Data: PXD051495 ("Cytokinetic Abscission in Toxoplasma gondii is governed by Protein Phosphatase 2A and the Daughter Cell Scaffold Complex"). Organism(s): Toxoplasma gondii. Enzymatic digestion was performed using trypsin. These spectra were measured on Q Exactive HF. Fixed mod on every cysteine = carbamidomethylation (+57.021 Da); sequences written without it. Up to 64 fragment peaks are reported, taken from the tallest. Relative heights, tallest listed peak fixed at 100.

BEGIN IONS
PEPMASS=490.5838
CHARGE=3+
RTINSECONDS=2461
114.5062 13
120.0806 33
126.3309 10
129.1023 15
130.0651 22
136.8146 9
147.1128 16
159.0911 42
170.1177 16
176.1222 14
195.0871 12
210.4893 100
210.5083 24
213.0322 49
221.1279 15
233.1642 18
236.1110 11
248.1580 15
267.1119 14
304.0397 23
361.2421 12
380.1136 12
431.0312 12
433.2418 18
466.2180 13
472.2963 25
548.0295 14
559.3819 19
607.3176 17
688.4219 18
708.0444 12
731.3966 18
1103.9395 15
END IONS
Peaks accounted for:
147.11 → y1
248.16 → y2
361.24 → y3
559.38 → y5
688.42 → y6
195.09 → b2
129.10 → y1-H2O
159.09 → imm W
Possible peptides:
1. GHEQGSWEVVLTK: 99%
Monoisotopic mass: 1468.7310 Da | Mass error: -1.0 ppm | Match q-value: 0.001 | Organism: Toxoplasma gondii | Order taken from the database: G1-H2, E3-W7